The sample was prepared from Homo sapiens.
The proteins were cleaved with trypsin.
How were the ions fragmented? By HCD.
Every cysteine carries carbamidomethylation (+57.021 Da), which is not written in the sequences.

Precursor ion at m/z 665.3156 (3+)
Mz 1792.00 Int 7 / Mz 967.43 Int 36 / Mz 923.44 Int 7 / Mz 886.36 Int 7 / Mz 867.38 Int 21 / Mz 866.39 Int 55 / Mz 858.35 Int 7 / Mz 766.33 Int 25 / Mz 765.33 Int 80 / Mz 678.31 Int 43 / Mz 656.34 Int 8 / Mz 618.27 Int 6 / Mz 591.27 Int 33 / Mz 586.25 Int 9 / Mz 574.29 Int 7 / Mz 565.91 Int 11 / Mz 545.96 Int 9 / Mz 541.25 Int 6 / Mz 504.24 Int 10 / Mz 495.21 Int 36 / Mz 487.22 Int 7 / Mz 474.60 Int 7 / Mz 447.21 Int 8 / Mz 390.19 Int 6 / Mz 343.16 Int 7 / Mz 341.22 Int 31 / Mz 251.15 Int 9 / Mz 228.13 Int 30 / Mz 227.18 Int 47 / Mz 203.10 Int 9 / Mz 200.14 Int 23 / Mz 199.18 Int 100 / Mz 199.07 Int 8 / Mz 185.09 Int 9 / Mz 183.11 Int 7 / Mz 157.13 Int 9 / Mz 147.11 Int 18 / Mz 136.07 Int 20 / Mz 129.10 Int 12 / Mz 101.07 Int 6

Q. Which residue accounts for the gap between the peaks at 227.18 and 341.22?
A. The spacing of 114.04 matches asparagine (N), whose residue mass is 114.04.

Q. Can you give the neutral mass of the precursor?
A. The m/z less the proton mass (1.00728), all multiplied by 3, is 1992.925 Da.

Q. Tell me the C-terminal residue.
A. Lysine, written K.

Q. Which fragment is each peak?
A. 101.07 immonium Q, 129.10 y1-H2O, 147.11 y1, 185.09 int TT-H2O, 199.18 a2, 200.14 int IN-CO, 203.10 int TT, 227.18 b2, 228.13 int IN, 341.22 b3, 343.16 int NLD, 390.19 y3, 487.22 y4-NH3, 504.24 y4, 591.27 y5, 678.31 y6, 765.33 y7, 866.39 y8, 967.43 y9

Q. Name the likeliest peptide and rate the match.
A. IINLDNESQTTSSSNNEK - 0.99

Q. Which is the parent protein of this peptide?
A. WD repeat-containing protein 48 (WDR48, Q8TAF3), residues 604 to 621.